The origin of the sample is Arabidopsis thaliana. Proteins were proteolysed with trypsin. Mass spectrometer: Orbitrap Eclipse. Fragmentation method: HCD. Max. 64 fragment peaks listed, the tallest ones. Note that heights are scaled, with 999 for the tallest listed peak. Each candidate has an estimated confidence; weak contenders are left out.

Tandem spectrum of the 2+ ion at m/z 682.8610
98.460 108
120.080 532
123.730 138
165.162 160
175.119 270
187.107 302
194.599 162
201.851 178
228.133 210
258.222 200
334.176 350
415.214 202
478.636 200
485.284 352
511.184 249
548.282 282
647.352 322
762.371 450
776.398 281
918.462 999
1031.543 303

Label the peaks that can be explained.
120.08: imm F
175.12: y1+
187.11: b2+
334.18: b3+
548.28: y6+
647.35: y7+
762.37: y8+
918.46: y10+
1031.54: y11+

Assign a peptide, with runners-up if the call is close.
SVFLGVDVGTGSAR 0.99

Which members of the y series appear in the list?
y1, y6, y7, y8, y10 and y11.

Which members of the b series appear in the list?
b2 and b3.

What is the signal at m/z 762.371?
The ion at m/z 762.371 is y8+, corresponding to the last 8 residues (DVGTGSAR), charge 1+.

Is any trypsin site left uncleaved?
No missed sites.